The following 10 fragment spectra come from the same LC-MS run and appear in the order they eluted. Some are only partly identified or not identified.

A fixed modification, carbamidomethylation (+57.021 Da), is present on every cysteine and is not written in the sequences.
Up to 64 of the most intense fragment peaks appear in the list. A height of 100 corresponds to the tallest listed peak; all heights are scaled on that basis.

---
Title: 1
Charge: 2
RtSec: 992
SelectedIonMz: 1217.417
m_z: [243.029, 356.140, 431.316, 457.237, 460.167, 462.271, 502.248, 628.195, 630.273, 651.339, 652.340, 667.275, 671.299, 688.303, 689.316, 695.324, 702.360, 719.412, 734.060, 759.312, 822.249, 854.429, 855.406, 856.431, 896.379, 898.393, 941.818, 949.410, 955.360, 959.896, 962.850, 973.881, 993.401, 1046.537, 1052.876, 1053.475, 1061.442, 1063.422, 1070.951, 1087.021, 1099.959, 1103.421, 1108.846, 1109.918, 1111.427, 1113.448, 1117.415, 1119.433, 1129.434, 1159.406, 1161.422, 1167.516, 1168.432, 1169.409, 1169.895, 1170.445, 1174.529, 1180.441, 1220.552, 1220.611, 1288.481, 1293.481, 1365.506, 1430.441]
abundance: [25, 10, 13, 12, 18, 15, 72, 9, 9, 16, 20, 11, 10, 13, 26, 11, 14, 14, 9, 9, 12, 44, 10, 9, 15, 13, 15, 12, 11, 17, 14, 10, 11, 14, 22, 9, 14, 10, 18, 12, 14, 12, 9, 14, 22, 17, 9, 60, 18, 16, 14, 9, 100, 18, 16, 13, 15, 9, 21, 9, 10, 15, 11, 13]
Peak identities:
* 502.248 = y4
* 688.303 = y6
* 630.273 = b6
* 759.312 = b7
* 1168.432 = b10
* 671.299 = y6-NH3
Putative IDs:
- DAVETNEKS[Phospho]NDS[Phospho]T[Phospho]DGEPEEK: 0.40

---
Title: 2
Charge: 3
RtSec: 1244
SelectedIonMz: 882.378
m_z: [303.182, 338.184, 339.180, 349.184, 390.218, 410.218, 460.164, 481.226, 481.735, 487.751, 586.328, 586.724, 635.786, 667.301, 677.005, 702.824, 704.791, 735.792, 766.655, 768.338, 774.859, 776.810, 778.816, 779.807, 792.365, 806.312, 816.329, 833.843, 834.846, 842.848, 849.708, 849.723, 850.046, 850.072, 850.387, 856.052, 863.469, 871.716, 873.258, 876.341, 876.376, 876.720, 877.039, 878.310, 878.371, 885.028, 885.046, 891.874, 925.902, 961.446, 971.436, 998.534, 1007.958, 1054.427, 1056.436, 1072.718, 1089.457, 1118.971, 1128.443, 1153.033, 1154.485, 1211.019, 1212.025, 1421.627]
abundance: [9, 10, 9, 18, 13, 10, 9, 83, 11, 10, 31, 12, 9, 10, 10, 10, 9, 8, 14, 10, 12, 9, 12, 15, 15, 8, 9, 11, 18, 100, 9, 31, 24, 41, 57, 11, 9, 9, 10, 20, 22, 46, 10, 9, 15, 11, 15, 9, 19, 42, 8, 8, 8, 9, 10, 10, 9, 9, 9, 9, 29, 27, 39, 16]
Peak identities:
* 586.328 = y5
* 961.446 = y8
* 481.226 = y8^2+
* 774.859 = y13^2+
* 1054.427 = y18^2+
* 1118.971 = y19^2+
* 1154.485 = y20^2+
* 1211.019 = y21^2+
* 338.184 = b3
* 667.301 = b6
* 778.816 = b14^2+
* 842.848 = b15^2+
* 863.469 = y8-H3PO4
* 833.843 = b15-H2O^2+
* 849.723 = p-H3PO4^3+
* 876.376 = p-H2O^3+
* 460.164 = internal EDSQ
Putative IDs:
- SHLAEEEGEDKEDSQPPT[Phospho]PVSQR: 0.90
Mods: phosphorylation on T18 | Theoretical neutral mass: 2644.1290 Da | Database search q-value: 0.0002 | Organism: Homo sapiens | Order taken from the database: S1-H2, E7-D10, K11-S14, P16-T18, P19-R23

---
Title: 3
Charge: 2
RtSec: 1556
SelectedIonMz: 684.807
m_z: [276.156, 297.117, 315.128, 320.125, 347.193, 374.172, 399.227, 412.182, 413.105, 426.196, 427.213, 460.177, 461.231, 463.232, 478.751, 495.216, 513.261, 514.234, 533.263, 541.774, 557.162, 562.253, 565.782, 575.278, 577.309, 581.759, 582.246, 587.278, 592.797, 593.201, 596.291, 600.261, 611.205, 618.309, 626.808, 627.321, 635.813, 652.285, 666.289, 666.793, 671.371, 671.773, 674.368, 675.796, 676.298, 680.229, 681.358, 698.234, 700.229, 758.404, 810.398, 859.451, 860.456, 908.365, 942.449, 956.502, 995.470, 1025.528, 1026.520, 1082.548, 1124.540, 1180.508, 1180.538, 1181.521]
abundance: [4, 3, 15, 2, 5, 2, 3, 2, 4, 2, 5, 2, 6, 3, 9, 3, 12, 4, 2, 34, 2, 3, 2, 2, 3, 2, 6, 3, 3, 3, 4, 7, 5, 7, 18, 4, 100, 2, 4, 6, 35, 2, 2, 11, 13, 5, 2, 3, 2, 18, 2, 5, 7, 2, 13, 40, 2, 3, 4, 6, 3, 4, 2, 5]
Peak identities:
* 276.156 = y2
* 347.193 = y3
* 461.231 = y4
* 671.371 = y6
* 758.404 = y7
* 859.451 = y8
* 956.502 = y9
* 478.751 = y9^2+
* 562.253 = y10^2+
* 1180.538 = y11
* 413.105 = b4
* 611.205 = b6
* 698.234 = b7
* 908.365 = b9
* 1025.528 = y10-H3PO4
* 513.261 = y10-H3PO4^2+
* 1082.548 = y11-H3PO4
* 541.774 = y11-H3PO4^2+
* 581.759 = y11-H2O^2+
* 582.246 = y11-NH3^2+
* 315.128 = b4-H3PO4
* 412.182 = b5-H3PO4
* 593.201 = b6-H2O
* 600.261 = b7-H3PO4
* 680.229 = b7-H2O
* 810.398 = b9-H3PO4
* 995.470 = b11-H3PO4
* 1124.540 = b12-H3PO4
* 635.813 = p-H3PO4^2+
* 675.796 = p-H2O^2+
* 676.298 = p-NH3^2+
Putative IDs:
- STGS[Phospho]PTSPLNAEK: 0.99
Mods: phosphorylation on S4 | Theoretical neutral mass: 1367.5970 Da | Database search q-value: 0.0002 | Organism: Homo sapiens | Order taken from the database: S1-T2, P8-L9, E12-K13

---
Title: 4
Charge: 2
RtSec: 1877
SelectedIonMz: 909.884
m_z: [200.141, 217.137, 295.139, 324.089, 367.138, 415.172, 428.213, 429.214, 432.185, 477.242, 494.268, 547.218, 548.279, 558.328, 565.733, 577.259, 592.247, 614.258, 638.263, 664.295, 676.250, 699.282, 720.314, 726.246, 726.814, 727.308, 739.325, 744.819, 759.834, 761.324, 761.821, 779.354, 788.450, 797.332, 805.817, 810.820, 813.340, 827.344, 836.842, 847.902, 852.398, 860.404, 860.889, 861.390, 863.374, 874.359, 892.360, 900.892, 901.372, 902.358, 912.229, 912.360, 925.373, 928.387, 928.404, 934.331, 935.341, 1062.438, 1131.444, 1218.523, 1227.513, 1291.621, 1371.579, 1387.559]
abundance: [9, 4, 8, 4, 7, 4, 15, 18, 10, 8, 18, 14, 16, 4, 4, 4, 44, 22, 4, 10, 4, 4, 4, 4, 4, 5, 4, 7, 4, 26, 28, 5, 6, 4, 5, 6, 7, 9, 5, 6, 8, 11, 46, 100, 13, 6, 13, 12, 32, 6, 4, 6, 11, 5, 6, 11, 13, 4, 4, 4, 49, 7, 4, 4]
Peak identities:
* 432.185 = y3
* 547.218 = y4
* 676.250 = y5
* 934.331 = y7
* 565.733 = y9^2+
* 1227.513 = y10
* 614.258 = y10^2+
* 726.814 = y12^2+
* 874.359 = y14^2+
* 200.141 = b2
* 367.138 = b3
* 592.247 = b5
* 1387.559 = b12
* 827.344 = b14^2+
* 761.324 = y13-H3PO4^2+
* 494.268 = b5-H3PO4
* 860.889 = p-H3PO4^2+
* 900.892 = p-H2O^2+
* 901.372 = p-NH3^2+
* 699.282 = internal PVEEED
* 761.821 = y13-H3PO4^2+ M+1
* 935.341 = y7 M+1
Putative IDs:
- AKS[Phospho]PQPPVEEEDEHF: 0.99
Mods: phosphorylation on S3 | Theoretical neutral mass: 1817.7509 Da | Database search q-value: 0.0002 | Organism: Homo sapiens | Order taken from the database: P4-Q5, P7-V8, E13-H14

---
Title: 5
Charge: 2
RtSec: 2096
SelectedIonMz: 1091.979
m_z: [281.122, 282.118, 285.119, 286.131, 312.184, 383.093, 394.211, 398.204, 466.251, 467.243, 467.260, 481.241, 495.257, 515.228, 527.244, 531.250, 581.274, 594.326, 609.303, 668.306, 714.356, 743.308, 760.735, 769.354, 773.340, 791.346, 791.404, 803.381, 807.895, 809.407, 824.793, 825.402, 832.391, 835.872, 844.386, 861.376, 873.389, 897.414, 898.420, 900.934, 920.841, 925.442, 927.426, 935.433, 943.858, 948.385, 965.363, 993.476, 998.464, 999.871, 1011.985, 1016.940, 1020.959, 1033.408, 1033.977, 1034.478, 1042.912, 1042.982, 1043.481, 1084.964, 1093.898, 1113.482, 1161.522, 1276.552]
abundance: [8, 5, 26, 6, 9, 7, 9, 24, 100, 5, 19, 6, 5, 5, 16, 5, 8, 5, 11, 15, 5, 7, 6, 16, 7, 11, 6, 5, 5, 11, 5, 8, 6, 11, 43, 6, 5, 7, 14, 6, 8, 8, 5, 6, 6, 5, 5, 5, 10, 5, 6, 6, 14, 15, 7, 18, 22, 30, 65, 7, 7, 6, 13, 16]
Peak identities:
* 466.251 = y4
* 581.274 = y5
* 668.306 = y6
* 769.354 = y7
* 897.414 = y8
* 998.464 = y9
* 1161.522 = y10
* 1276.552 = y11
* 844.386 = y15^2+
* 900.934 = y16^2+
* 383.093 = b3
* 835.872 = y15-NH3^2+
* 935.433 = y17-H3PO4^2+
* 285.119 = b3-H3PO4
* 398.204 = b4-H3PO4
* 495.257 = b5-H3PO4
* 609.303 = b6-H3PO4
* 809.407 = b8-H3PO4
* 1042.982 = p-H3PO4^2+
* 527.244 = internal PNSLD
* 1043.481 = p-H3PO4^2+ M+1
Putative IDs:
- SQS[Phospho]LPNSLDYTQTSDPGRH: 0.85
- S[Phospho]QSLPNSLDYTQTSDPGRH: 0.10
Localization is not certain.
Mods: phosphorylation on S3 | Theoretical neutral mass: 2181.9328 Da | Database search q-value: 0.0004 | Organism: Homo sapiens | Order taken from the database: S1-S3, P5-L8, P16-H19

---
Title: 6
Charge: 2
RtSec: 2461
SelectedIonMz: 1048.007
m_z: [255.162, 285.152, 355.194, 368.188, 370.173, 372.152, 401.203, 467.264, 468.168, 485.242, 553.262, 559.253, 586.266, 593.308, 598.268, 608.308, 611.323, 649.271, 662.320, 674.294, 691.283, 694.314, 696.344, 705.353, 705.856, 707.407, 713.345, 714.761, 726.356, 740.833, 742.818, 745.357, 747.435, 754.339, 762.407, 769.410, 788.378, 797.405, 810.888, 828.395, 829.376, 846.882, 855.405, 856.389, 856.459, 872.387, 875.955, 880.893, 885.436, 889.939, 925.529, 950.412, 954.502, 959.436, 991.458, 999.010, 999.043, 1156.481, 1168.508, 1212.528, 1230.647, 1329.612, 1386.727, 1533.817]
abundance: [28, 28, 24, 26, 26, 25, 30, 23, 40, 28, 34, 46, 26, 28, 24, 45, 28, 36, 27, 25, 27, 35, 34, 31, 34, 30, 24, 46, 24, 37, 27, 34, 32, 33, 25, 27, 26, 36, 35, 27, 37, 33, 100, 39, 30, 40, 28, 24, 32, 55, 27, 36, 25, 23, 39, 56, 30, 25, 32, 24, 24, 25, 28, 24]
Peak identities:
* 1230.647 = y12
* 855.405 = y16^2+
* 285.152 = b3
* 611.323 = b6
* 1386.727 = y14-H3PO4
* 846.882 = y16-NH3^2+
* 368.188 = b4-H2O
* 593.308 = b6-H2O
* 954.502 = b19-H3PO4^2+
* 999.010 = p-H3PO4^2+
Putative IDs:
- ANVTPQSS[Phospho]SELRPTTTAALA: 0.15
- ANVTPQSSS[Phospho]ELRPTTTAALA: 0.10
- ANVTPQS[Phospho]SSELRPTTTAALA: 0.10
- ANVTPQSSSELRPT[Phospho]TTAALA: 0.05
Localization is not certain.

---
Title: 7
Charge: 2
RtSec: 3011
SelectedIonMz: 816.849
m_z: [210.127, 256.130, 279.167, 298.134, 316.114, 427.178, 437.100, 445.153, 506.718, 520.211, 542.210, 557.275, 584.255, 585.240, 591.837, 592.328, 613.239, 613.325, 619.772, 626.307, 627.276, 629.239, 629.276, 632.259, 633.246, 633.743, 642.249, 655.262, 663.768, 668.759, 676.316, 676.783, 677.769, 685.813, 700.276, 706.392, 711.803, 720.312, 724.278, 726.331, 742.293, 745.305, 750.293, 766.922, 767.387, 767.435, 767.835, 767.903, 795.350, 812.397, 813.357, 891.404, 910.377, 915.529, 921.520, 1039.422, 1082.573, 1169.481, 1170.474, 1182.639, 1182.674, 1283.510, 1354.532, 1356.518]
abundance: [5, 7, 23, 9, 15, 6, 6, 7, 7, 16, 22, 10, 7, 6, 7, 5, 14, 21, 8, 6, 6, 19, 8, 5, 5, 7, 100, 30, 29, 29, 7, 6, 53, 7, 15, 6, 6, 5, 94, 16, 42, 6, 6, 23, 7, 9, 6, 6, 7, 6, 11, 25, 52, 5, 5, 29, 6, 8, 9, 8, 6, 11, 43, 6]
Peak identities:
* 279.167 = y2
* 891.404 = y8
* 655.262 = b5
* 742.293 = b6
* 910.377 = b8
* 1039.422 = b9
* 520.211 = b9^2+
* 1283.510 = b11
* 642.249 = b11^2+
* 1354.532 = b12
* 677.769 = b12^2+
* 724.278 = b6-H2O
* 633.246 = b11-H2O^2+
* 633.743 = b11-NH3^2+
* 668.759 = b12-H2O^2+
* 256.130 = internal SPA
* 316.114 = internal EDA
* 427.178 = internal PAEE
* 445.153 = internal AEED
* 542.210 = internal PAEED
Putative IDs:
- ARSPY[Phospho]SPAEEDALF: 0.60

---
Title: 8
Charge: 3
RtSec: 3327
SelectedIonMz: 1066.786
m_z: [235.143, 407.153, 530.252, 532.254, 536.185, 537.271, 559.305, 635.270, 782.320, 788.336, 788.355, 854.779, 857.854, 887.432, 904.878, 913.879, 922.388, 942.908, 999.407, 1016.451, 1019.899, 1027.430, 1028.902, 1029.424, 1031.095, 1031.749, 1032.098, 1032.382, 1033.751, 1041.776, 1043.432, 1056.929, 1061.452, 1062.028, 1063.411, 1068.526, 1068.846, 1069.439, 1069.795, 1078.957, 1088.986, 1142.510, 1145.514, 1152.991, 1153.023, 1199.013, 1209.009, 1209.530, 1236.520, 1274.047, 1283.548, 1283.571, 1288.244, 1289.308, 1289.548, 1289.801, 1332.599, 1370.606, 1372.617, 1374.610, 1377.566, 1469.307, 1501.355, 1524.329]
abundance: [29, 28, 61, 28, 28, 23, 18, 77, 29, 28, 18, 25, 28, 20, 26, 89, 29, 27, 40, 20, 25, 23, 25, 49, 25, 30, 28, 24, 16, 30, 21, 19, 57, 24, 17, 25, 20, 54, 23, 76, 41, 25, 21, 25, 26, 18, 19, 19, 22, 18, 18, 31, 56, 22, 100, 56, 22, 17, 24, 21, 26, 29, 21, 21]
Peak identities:
* 530.252 = y4
* 788.336 = y6
* 1016.451 = y8
* 913.879 = y15^2+
* 1028.902 = y17^2+
* 1209.009 = y21^2+
* 407.153 = b3
* 536.185 = b4
* 635.270 = b5
* 782.320 = b6
* 1043.432 = b9
* 1142.510 = b10
* 1372.617 = b12
* 999.407 = y8-NH3
* 904.878 = y15-H2O^2+
* 1019.899 = y17-H2O^2+
* 1069.439 = y18-H2O^2+
* 1274.047 = y22-NH3^2+
Putative IDs:
- YQDEVFGGFVTEPQEES[Dehydrated]EEEVEEPEER: 0.25

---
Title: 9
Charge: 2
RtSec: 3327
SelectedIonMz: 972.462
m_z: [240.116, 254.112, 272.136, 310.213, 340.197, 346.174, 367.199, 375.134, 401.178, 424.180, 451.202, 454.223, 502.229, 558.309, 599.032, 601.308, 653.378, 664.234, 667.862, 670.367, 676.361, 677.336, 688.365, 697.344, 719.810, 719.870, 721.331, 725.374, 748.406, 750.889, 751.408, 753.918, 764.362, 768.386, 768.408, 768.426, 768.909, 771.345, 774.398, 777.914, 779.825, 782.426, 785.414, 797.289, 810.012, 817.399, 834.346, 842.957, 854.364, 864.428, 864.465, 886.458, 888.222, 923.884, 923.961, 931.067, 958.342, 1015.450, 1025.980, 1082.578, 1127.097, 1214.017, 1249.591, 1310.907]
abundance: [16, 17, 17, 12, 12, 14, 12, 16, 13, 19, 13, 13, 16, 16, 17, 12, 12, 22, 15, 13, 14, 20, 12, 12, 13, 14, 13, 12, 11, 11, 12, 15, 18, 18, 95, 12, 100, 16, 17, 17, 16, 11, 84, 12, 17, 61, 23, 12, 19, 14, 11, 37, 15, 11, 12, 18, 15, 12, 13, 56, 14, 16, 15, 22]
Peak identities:
* 688.365 = y6
* 785.414 = y7
* 886.458 = y8
* 1082.578 = y10
* 1249.591 = y11
* 817.399 = y15^2+
* 768.386 = y7-NH3
* 676.361 = y13-H3PO4^2+
* 719.870 = y14-H3PO4^2+
* 768.408 = y15-H3PO4^2+
* 677.336 = b6-H2O
* 764.362 = b7-H3PO4
* 768.909 = y15-H3PO4^2+ M+1
Putative IDs:
- YFPSSLS[Phospho]PVTPSESLPR: 0.95
Mods: phosphorylation on S7 | Theoretical neutral mass: 1942.9078 Da | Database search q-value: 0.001 | Organism: Homo sapiens | Order taken from the database: Y1-F2, P3-L6, P8-V9, S12-R17

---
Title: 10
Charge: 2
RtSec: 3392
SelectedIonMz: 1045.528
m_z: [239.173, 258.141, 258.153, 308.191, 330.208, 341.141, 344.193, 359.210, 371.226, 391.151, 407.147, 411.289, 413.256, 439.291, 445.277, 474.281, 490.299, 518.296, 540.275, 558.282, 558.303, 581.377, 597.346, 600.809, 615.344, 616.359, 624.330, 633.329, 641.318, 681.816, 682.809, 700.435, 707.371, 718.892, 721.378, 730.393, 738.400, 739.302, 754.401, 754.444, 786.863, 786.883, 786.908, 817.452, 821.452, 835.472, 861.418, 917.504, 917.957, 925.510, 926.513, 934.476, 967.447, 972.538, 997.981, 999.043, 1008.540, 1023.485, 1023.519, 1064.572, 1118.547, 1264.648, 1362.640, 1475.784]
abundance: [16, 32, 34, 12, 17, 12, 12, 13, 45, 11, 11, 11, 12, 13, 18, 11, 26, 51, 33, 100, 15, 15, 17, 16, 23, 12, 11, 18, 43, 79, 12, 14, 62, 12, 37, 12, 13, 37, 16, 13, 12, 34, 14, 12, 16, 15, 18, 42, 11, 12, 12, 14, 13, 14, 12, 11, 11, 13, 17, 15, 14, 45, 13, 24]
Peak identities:
* 558.282 = y5
* 739.302 = y6
* 1362.640 = y13
* 681.816 = y13^2+
* 786.883 = y15^2+
* 258.141 = b3
* 371.226 = b4
* 518.296 = b5
* 615.344 = b6
* 540.275 = y5-H2O
* 641.318 = y6-H3PO4
* 754.401 = y7-H3PO4
* 1264.648 = y13-H3PO4
* 597.346 = b6-H2O
* 490.299 = a5
Putative IDs:
- SLGIFPLPAGDGLLT[Phospho]PDAQK: 0.90
Mods: phosphorylation on T15 | Theoretical neutral mass: 2089.0497 Da | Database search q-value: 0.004 | Organism: Homo sapiens | Order taken from the database: S1-G3, P8-L14, P16-K20

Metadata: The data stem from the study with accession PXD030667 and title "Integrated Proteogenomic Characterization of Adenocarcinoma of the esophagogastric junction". Sample species: Homo sapiens. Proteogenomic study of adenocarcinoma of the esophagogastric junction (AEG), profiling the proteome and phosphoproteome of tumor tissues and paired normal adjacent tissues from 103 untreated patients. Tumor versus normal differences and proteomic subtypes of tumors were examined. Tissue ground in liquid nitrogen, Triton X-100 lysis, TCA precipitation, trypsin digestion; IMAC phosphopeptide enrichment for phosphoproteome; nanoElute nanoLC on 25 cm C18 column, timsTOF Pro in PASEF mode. The proteins underwent trypsin digestion.